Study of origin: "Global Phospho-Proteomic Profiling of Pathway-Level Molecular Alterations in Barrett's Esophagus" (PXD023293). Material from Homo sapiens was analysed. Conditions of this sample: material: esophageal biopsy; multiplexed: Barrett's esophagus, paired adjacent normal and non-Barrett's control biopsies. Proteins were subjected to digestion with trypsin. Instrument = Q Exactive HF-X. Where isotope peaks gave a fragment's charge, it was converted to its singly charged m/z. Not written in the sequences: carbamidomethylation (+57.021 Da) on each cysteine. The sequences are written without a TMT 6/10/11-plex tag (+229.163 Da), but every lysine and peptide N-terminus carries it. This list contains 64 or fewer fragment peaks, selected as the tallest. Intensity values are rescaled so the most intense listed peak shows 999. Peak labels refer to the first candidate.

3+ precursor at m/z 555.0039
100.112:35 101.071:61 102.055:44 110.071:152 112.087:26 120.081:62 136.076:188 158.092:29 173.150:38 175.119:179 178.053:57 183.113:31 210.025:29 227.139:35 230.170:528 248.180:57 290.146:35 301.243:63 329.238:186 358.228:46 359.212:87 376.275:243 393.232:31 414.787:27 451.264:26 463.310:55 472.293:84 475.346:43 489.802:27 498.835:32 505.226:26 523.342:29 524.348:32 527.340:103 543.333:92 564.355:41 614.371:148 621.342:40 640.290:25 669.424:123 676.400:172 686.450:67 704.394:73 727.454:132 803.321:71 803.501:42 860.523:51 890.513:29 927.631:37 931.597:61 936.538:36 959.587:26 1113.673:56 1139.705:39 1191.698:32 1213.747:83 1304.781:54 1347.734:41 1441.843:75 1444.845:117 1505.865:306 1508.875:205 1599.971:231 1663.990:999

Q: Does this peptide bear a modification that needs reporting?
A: No, there is none to report.

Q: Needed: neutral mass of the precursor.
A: Neutral mass: 1661.990 Da; formula: (m/z − 1.00728) × 3.

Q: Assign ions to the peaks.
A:
175.119 → y1
686.450 → y4
936.538 → y6
1191.698 → y9
1304.781 → y10
359.212 → b1
472.293 → b2
543.333 → b3
614.371 → b4
727.454 → b5
890.513 → b6
158.092 → y1-NH3
669.424 → y4-NH3
102.055 → immonium E
112.087 → immonium R-NH3
136.076 → immonium Y
230.170 → intact tag

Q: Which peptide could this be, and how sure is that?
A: ELAALYSPGKR
How sure: 0.99

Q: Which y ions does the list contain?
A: y1, y4, y6, y9 and y10.

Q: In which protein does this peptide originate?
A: Plasmanylethanolamine desaturase 1 (PEDS1, A5PLL7), residues 33 to 43.

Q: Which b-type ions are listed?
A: b1, b2, b3, b4, b5 and b6.